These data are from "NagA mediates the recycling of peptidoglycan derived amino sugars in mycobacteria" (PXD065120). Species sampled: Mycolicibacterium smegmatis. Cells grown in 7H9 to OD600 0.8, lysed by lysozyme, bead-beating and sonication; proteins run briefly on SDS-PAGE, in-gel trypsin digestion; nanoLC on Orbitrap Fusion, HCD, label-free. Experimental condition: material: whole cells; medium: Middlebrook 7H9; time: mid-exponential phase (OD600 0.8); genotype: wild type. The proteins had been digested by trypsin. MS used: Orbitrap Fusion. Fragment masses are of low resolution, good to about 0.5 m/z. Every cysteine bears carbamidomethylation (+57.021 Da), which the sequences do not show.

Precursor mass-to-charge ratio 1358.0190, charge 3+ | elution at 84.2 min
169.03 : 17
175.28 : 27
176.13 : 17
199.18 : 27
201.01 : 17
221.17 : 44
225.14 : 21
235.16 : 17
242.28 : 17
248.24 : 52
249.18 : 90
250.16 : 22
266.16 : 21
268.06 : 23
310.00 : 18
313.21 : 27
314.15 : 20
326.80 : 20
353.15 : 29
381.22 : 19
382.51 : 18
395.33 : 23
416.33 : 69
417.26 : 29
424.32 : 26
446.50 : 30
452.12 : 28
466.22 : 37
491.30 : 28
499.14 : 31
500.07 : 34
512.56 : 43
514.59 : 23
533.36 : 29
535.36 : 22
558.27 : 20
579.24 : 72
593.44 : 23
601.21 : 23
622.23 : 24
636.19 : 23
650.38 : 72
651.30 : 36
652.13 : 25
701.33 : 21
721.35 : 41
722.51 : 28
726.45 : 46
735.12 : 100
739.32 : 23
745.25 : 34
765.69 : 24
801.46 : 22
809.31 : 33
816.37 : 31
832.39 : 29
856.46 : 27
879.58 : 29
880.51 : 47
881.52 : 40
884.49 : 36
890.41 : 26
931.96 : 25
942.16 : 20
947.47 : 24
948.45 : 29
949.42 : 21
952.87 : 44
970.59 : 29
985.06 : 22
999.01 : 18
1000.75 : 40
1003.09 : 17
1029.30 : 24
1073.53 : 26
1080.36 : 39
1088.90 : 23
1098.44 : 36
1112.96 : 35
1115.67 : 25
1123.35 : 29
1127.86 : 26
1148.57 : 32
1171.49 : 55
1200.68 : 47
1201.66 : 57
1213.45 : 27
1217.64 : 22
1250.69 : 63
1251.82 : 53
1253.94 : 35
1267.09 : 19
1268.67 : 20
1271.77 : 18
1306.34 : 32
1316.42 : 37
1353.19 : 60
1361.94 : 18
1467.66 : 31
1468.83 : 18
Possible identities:
  QHSENAALIAEFLDGHPAVQTVLYPGLPSHPNHDVAAR [0.90]
Calculated monoisotopic mass: 4071.0351 Da
Intensity explained: 12%
Bonds covered: 10 of 37
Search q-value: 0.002
Protein's organism: Mycolicibacterium smegmatis
Stretches of unproven order: Q1-H2, E4-D14, G15-V19, Q20-T21, V22-Y24, P25-L27, P28-H30, P31-D34, V35-A37
Labelled peaks:
y1: 175.28
b2: 266.16
b3: 353.15
y4: 416.33
y8: 879.58
b9-NH3: 947.47
b19++: 1000.75
b21++: 1115.67
y11: 1200.68
y24++: 1267.09
y14: 1467.66
y14 isotope: 1468.83